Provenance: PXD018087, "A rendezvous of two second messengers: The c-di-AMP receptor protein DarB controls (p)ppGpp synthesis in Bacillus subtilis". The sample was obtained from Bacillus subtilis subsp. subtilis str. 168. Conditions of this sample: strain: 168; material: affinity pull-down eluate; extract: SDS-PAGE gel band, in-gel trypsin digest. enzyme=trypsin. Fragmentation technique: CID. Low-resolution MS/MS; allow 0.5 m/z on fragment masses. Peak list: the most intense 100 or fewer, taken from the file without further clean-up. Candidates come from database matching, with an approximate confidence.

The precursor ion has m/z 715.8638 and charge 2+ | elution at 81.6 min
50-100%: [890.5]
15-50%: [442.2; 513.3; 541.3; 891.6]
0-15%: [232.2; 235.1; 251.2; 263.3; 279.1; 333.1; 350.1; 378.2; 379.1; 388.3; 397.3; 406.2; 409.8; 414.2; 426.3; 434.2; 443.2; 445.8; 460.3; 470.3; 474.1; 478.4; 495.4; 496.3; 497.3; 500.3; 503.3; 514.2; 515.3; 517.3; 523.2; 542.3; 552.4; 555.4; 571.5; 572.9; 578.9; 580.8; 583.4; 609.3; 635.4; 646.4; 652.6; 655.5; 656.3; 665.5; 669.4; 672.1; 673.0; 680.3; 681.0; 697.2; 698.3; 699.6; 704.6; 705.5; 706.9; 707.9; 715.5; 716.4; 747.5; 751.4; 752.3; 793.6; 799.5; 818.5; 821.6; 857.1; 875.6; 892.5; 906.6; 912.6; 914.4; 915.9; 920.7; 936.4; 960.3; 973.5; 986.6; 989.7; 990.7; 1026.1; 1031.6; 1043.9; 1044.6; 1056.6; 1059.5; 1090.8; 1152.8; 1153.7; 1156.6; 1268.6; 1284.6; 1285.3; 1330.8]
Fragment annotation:
- 517.3: y4
- 680.3: y5 +Y
- 793.6: y6 +L
- 890.5: y7 +P
- 445.8: y7²⁺
- 989.7: y8 +V
- 495.4: y8²⁺
- 1152.8: y9 +Y
- 279.1: b2 +YD
- 442.2: b3 +Y
- 541.3: b4 +V
- 751.4: b6 +PL
- 914.4: b7 +Y
- 523.2: b4-H2O
- 513.3: a4
- 443.2: b3 iso1
- 542.3: b4 iso1
- 752.3: b6 iso1
- 891.6: y7 iso1
- 990.7: y8 iso1
- 1153.7: y9 iso1
Match: YDYVPLYEIQK
How sure: near certain
Runners-up: none close
Modified residues: none | Calculated monoisotopic mass: 1429.7129 Da | Explained intensity: 72% | Cleavages seen: 6 of 10 | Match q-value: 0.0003 | Source protein: Surfactin synthase subunit 2 (srfAB, Q04747) | Order not fixed by the main ion series: Y1-D2, E8-K11